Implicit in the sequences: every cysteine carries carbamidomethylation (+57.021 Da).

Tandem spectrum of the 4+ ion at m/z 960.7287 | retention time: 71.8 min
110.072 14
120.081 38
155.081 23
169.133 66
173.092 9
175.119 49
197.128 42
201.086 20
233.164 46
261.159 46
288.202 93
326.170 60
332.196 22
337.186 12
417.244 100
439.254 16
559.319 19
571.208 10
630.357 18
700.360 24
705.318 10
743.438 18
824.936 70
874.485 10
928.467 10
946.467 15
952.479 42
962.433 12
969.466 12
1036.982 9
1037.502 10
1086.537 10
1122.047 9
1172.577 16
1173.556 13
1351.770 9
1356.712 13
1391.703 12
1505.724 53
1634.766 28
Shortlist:
* FLAETDQGPVPVEITAVED(-h2o)DHVVVDGNHMLAGQNLK (long shot)
* FLAETDQGPVPVEITAVEDD(-h2o)HVVVDGNHMLAGQNLK (long shot)
* FLAETDQGPVPVEITAVEDDHVVVD(-h2o)GNHMLAGQNLK (long shot)
* FLAETDQGPVPVEITAVE(-h2o)DDHVVVDGNHMLAGQNLK (long shot)
The site of the modification is ambiguous.
Peak identities, taking the likeliest candidate: 110.072 = H immonium, 120.081 = F immonium, 233.164 = a2, 261.159 = b2, 326.170 = int. PVE, 332.196 = b3, 439.254 = int. PVEI, 559.319 = y5, 630.357 = y6, 743.438 = y7, 874.485 = y8, 1036.982 = y19^2, 1086.537 = y20^2, 1122.047 = y21^2, 1172.577 = y22^2, 1391.703 = y26^2

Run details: Proteolysis was carried out with trypsin. Fragmentation was carried out by HCD, with Q Exactive HF as the instrument.